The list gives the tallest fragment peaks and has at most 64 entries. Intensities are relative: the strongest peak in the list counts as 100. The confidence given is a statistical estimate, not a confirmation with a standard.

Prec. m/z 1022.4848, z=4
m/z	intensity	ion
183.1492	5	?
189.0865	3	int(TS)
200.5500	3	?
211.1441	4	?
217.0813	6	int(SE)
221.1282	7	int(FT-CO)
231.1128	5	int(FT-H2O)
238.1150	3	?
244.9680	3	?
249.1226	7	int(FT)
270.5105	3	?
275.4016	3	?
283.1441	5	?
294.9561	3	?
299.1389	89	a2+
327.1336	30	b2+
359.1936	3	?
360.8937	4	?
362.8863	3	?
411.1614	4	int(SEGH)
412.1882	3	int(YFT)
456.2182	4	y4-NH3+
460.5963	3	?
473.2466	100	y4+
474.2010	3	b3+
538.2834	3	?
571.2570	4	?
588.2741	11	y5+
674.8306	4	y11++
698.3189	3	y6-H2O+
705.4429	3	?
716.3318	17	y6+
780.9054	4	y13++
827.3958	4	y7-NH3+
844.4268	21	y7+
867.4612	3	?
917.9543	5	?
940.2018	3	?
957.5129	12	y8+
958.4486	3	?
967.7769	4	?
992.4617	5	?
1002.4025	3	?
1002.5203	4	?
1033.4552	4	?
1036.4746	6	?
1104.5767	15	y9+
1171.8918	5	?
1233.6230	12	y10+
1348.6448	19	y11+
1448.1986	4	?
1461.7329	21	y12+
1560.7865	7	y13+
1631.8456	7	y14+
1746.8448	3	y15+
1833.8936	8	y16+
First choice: YYFTSESVSEGHPDKVADQISDAVLDEFIKQDPNSR
How sure: probable, 90%
Monoisotopic mass: 4085.9130 Da | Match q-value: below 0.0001 | Species: Chlorobaculum tepidum | Measured neutral mass: 4085.910 Da | Order taken from the database: T4-I20, P33-R36

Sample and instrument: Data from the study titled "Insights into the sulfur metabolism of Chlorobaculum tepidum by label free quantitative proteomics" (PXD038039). The sample was sourced from Chlorobaculum tepidum TLS. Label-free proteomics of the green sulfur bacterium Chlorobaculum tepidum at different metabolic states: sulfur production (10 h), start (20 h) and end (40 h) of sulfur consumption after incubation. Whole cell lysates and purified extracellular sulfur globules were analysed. The sample: material: whole cell lysate; time: 40 hours post incubation. Digestion was done with trypsin. Fragmentation: HCD.